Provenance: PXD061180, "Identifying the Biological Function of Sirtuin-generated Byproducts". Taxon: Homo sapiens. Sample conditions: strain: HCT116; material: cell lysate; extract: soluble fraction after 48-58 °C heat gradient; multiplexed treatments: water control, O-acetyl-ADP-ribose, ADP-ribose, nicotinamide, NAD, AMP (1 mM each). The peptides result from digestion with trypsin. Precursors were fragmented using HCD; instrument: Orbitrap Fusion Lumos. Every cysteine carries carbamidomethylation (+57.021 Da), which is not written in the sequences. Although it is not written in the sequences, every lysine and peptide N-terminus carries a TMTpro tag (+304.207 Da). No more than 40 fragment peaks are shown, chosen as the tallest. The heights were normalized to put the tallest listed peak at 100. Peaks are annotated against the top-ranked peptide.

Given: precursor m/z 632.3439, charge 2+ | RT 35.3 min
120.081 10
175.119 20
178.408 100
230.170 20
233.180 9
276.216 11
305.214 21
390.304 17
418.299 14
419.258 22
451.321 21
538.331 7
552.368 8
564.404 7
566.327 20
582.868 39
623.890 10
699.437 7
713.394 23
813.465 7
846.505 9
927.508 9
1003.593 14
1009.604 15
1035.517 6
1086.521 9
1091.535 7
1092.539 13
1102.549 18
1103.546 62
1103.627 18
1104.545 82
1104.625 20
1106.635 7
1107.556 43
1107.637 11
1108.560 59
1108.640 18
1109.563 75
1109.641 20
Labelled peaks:
120.081 → imm F
175.119 → y1
305.214 → intact tag
419.258 → b1
538.331 → a2
566.327 → b2
713.394 → b3
Top candidate: NFFVNYR (confidence 90%)
Matched intensity: 14%
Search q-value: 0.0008